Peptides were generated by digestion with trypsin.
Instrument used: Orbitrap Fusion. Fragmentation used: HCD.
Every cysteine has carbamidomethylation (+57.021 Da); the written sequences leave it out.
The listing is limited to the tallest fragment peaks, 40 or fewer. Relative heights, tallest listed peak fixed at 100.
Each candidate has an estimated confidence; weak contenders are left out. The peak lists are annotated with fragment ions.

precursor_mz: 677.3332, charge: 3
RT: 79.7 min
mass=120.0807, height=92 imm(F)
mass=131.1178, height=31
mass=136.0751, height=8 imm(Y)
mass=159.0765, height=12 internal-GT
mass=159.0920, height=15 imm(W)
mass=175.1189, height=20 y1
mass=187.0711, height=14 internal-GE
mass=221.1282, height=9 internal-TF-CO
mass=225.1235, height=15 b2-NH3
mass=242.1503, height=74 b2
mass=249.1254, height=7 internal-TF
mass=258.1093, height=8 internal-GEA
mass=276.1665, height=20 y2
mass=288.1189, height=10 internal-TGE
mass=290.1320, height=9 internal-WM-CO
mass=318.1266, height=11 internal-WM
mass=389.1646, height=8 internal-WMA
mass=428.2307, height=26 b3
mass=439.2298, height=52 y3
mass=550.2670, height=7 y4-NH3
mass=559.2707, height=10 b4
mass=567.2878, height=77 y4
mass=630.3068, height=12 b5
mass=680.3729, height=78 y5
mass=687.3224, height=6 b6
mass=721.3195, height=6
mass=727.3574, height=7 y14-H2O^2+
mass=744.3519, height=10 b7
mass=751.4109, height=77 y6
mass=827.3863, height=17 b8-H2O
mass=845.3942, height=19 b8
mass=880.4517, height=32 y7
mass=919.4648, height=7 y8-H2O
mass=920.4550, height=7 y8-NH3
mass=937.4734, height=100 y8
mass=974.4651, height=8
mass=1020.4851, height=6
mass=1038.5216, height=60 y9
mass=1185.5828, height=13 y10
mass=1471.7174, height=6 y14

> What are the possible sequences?
LQWMAGGTFTGEALQYTR - 0.99

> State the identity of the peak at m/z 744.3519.
The peak at m/z 744.3519 belongs to b7, i.e. the first 7 residues (LQWMAGG), charge 1+.